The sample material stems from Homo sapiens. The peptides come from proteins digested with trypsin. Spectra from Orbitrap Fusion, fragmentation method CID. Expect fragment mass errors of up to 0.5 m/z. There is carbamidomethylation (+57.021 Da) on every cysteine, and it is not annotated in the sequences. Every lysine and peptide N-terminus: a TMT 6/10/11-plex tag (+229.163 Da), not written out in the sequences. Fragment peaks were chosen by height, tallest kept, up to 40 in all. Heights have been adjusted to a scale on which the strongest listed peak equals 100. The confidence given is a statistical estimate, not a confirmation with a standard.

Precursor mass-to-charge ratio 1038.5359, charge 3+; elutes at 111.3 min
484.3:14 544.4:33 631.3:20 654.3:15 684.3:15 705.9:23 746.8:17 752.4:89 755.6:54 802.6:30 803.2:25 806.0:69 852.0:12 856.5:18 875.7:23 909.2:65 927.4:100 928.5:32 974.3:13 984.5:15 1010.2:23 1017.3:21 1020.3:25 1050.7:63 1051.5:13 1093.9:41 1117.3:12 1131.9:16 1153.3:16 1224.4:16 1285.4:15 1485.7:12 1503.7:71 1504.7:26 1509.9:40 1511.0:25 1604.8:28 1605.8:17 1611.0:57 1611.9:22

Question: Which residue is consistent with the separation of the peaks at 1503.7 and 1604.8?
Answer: Difference 101.1, in line with threonine (T) (residue mass 101.0).

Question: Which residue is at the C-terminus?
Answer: Lysine, symbol K.

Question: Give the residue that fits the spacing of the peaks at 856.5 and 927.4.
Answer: The spacing comes out at 70.9. That corresponds to alanine (A), residue mass 71.0.

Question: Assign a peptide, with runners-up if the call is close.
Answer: TLPLTTAPEAGEVTPSDSGGQEDSPAK (very strong, 99%)

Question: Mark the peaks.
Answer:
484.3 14 n/a
544.4 33 y3+
631.3 20 y4+
654.3 15 b4+
684.3 15 n/a
705.9 23 b12++
746.8 17 n/a
752.4 89 y13++
755.6 54 b13++ or b5+
802.6 30 y14++
803.2 25 n/a
806.0 69 b14++
852.0 12 n/a
856.5 18 b6+
875.7 23 y6+
909.2 65 n/a
927.4 100 b7+
928.5 32 b7+ M+1
974.3 13 n/a
984.5 15 n/a
1010.2 23 n/a
1017.3 21 n/a
1020.3 25 n/a
1050.7 63 n/a
1051.5 13 n/a
1093.9 41 y20++
1117.3 12 n/a
1131.9 16 n/a
1153.3 16 n/a
1224.4 16 n/a
1285.4 15 n/a
1485.7 12 y13-H2O+
1503.7 71 y13+
1504.7 26 y13+ M+1
1509.9 40 b13+
1511.0 25 b13+ M+1
1604.8 28 y14+
1605.8 17 y14+ M+1
1611.0 57 b14+
1611.9 22 b14+ M+1

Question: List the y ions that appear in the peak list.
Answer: y3, y4, y6, y13, y14 and y20.